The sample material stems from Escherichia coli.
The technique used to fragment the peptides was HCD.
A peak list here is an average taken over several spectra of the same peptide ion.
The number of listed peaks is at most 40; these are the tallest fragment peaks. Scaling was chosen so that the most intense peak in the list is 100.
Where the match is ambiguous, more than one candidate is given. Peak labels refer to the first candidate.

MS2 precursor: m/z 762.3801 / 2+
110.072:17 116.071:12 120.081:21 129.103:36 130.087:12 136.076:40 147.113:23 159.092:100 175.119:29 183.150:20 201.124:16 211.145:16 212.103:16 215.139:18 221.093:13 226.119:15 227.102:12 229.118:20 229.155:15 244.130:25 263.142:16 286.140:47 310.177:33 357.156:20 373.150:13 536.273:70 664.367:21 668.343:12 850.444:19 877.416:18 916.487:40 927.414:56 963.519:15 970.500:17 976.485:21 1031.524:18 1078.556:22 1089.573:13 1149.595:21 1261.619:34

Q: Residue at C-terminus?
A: Lysine, i.e. K.

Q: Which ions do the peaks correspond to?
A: y1 +K = 147.11 | y2 +Y = 310.18 | y4 +PE = 536.27 | y5 +K = 664.37 | y6 +W = 850.44 | y8 +DL = 1078.56 | y9 +A = 1149.60 | y10(2+) +W = 668.34 | y1-H2O = 129.10 | y1-NH3 = 130.09 | b3-H2O = 357.16 | internal DL-CO = 201.12 | internal PE = 227.10 | internal DL = 229.12 | internal WAD = 373.15 | Imm-Y = 136.08 | Imm-W = 159.09

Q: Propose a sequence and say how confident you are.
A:
* TSWADLWKPEYK	near certain, 99%

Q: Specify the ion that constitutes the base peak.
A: m/z 159.092: Imm-W, the immonium ion of tryptophan.

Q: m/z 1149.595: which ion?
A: The peak at m/z 1149.595 belongs to y9, i.e. the last 9 residues (ADLWKPEYK), charge 1+.